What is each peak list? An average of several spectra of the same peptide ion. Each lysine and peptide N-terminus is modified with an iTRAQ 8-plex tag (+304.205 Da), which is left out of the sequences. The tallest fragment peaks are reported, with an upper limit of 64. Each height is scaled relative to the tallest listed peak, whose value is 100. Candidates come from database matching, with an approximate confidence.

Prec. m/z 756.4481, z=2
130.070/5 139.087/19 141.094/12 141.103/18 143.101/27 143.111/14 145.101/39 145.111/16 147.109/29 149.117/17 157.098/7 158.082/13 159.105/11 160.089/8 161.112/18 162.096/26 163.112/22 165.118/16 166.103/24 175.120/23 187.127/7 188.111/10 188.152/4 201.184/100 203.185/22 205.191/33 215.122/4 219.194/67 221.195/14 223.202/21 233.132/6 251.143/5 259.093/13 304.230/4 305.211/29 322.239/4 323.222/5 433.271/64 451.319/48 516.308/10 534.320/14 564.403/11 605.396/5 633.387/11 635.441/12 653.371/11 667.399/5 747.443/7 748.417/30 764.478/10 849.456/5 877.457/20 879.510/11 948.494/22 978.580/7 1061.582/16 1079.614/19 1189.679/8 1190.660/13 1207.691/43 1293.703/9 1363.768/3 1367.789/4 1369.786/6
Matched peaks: 305.21 cleaved tag, 433.27 b1, 451.32 y1, 516.31 b2-H2O, 534.32 b2, 564.40 y2, 605.40 a3, 633.39 b3, 635.44 y3, 747.44 precursor-H2O++, 748.42 b4, 764.48 y4, 849.46 a5, 877.46 b5, 879.51 y5, 948.49 b6, 978.58 y6, 1061.58 b7
Candidates: {"QTVDEALK": 0.99}
Modifications: only the fixed ones
Theoretical neutral mass: 1510.8816 Da
Share of listed intensity explained: 29%
Protein: Maltose/maltodextrin-binding periplasmic protein (malE, P0AEX9)
Protein positions: 381-388
Order taken from the database: none

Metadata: In terms of species, the sample is from Escherichia coli. The fragmentation method was HCD.